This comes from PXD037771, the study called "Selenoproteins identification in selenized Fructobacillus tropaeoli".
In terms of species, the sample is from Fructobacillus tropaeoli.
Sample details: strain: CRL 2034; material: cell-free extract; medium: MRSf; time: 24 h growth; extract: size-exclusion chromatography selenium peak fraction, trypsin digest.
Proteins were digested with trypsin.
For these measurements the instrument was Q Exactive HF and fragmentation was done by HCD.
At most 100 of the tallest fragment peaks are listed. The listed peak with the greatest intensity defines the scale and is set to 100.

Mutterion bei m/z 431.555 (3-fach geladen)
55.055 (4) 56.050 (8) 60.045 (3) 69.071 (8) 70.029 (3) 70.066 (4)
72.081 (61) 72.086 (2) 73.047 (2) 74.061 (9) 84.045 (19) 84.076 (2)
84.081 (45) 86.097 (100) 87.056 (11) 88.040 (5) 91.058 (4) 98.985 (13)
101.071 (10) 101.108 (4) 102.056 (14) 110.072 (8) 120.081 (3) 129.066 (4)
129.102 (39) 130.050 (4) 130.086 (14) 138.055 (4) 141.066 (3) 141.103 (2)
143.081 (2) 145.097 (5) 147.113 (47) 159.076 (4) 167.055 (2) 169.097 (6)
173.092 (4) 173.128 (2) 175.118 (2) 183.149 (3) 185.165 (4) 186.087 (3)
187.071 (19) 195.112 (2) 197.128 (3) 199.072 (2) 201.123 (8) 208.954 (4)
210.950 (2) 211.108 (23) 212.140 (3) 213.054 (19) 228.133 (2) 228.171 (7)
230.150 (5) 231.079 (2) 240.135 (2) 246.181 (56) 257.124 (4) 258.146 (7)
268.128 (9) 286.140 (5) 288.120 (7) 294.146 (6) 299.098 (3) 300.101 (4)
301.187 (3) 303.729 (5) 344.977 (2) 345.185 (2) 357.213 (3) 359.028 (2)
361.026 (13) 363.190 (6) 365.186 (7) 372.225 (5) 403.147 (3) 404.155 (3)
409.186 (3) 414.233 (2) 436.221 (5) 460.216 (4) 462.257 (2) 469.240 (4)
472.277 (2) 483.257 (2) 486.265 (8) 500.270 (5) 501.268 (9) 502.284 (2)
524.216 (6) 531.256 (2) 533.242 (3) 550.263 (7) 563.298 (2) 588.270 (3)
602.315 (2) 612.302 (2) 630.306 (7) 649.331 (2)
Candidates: {"KVSADEINAAM[+15.9949]K": "near certain, 99%"}
PTMs: oxidation on M11; Chemical formula: C53H93N15O20S; Calculated mass: 1291.6442 Da; Protein: Glyceraldehyde-3-phosphate dehydrogenase (gapA1, A0A3F3H9C5); Location: 255-266; Protein's organism: Fructobacillus tropaeoli; Precursor neutral mass: 1291.643 Da
Marked peaks: 60.045 S immonium, 72.081 V immonium, 74.061 y1^2, 84.045 E-18 immonium, 84.081 K-17 immonium, 86.097 L/I immonium, 87.056 N immonium, 88.040 D immonium, 101.108 a1, 102.056 E immonium, 129.102 y1-18, 130.086 y1-17, 147.113 y1, 228.171 b2, 230.150 y2-64, 240.135 internal VSA-18, 257.124 internal NAA, 258.146 internal VSA, 294.146 y2, 301.187 y3-64, 363.190 b7-18^2, 365.186 y3, 372.225 y4-64, 403.147 internal SADE, 436.221 y4, 483.257 b5-18, 486.265 y5-64, 501.268 b5, 533.242 y10^2, 550.263 y5, 602.315 a6, 612.302 b6-18, 630.306 b6